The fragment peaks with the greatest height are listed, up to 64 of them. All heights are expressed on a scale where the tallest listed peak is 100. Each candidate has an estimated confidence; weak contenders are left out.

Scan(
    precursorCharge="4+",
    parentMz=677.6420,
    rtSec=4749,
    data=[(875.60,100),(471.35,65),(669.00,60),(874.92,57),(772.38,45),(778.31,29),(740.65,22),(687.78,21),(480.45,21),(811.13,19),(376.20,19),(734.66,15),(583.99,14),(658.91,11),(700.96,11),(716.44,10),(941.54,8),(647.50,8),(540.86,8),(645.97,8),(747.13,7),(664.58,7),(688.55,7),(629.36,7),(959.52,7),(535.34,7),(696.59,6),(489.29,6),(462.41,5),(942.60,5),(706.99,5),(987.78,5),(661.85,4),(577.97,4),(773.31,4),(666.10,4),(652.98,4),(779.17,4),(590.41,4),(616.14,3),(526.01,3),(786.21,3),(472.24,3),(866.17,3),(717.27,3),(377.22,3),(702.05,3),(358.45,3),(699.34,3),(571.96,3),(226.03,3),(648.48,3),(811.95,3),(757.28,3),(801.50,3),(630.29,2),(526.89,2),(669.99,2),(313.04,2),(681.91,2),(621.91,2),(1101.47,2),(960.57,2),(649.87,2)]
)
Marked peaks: y1 at 376.20; y2 at 489.29; y3 at 590.41; y4 at 647.50; y5 at 734.66; y7 at 959.52; y7 2+ at 480.45; y10 2+ at 658.91; b5 at 699.34; b8 2+ at 540.86; b10 2+ at 645.97; b11 2+ at 696.59; b12 2+ at 747.13; b13 2+ at 811.13; b14 2+ at 874.92; b16 2+ at 987.78; y5-H2O at 716.44; y7-H2O at 941.54; a3 or y2-H2O at 471.35; b11-H2O 2+ or b11-NH3 2+ at 687.78; y1 13C at 377.22; y4 13C at 648.48; y5-H2O 13C at 717.27; y7 13C at 960.57
Best candidate: [TMT6plex]-TPALSPQRPLTTQQPQSGTLK[TMT6plex] (99%)
Modified residues: a TMT 6/10/11-plex tag on the N-terminus and a TMT 6/10/11-plex tag on K21
Formula: C113[13C]8H205N31[15N]2O36
Theoretical neutral mass: 2706.5434 Da
Bonds covered: 12 of 20
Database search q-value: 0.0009
Source protein: Synapsin-2 (SYN2, Q92777)
Residues whose order the peaks leave open: T1-S5, P6-R8, P9-L10, P15-Q16

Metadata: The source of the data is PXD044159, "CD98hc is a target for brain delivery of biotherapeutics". Organism of origin: Homo sapiens. Proteins were subjected to digestion with trypsin. Tandem mass spectra were obtained on Orbitrap Fusion by means of CID fragmentation. Fragment m/z values are accurate only to about 0.5.